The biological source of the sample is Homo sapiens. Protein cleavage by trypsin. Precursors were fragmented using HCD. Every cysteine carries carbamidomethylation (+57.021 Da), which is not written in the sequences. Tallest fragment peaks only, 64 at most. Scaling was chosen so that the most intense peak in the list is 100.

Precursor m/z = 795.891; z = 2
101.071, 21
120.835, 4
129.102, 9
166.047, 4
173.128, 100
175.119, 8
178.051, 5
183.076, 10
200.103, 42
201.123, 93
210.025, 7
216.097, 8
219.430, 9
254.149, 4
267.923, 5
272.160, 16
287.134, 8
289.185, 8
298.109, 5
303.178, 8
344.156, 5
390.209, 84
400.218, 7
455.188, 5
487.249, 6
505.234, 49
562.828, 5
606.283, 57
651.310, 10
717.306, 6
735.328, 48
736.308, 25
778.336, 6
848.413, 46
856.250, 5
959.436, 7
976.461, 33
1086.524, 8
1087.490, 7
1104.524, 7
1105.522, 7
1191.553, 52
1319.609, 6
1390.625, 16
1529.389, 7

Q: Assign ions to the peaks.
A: 175.119 (y1) | 303.178 (y2) | 390.209 (y3) | 505.234 (y4) | 606.283 (y5) | 735.328 (y6) | 848.413 (y7) | 976.461 (y8) | 1104.524 (y9) | 1191.553 (y10) | 1319.609 (y11) | 201.123 (b2) | 272.160 (b3) | 400.218 (b4) | 487.249 (b5) | 1086.524 (b10) | 717.306 (y6-H2O) | 959.436 (y8-NH3) | 1087.490 (y9-NH3) | 651.310 (y11-H2O²⁺) | 254.149 (b3-H2O) | 173.128 (a2) | 200.103 (int(AQ)) | 216.097 (int(QS)) | 287.134 (int(AQS)) | 344.156 (int(QSQ)) | 101.071 (imm Q) | 1105.522 (y9 13C)

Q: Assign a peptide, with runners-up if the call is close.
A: TVAQSQQLETN(deam)SQR
Estimated probability: 98%
Other candidates: -